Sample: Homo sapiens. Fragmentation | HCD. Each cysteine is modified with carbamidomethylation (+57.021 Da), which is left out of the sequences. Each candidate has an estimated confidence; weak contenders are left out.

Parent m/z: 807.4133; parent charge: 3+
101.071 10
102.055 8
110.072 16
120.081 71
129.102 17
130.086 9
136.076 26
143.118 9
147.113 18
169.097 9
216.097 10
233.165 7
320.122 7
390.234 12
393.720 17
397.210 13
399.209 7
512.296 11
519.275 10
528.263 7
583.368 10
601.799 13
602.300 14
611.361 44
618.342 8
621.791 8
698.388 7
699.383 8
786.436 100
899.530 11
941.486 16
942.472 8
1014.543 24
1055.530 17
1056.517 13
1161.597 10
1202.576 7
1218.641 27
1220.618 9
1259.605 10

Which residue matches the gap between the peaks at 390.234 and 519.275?
Taking the difference yields 129.041, in agreement with glutamate (E), residue mass 129.043.

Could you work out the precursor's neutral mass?
2419.218 Da, from (m/z − 1.00728) × 3.

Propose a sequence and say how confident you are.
{"NQRLVSQDNFGFDLPAVEAATK": "99%"}

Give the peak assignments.
786.436,y8
120.081,imm F
611.361,b5
1218.641,y12
1014.543,y10
147.113,y1
393.720,y8++
1055.530,b9
129.102,y1-H2O
941.486,b8
602.300,b10++ isotope
601.799,b10++
397.210,int DLPA
390.234,y4
512.296,b4
899.530,y9
583.368,a5
519.275,y5
1259.605,b11
216.097,int SQ
1161.597,y11
101.071,imm Q
169.097,int PA
130.086,y1-NH3
621.791,b11-NH3++
618.342,y6
942.472,b17-H2O++
102.055,imm E
1202.576,b10
528.263,b9++
399.209,b3
698.388,b6
320.122,int GFD

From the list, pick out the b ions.
b3, b4, b5, b6, b8, b9, b10 and b11.

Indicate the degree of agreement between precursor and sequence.
m/z calculated: 807.4117. Resulting error: +2.0 ppm.

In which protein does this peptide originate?
Spectrin beta chain, non-erythrocytic 1 (SPTBN1, Q01082), residues 441 to 462.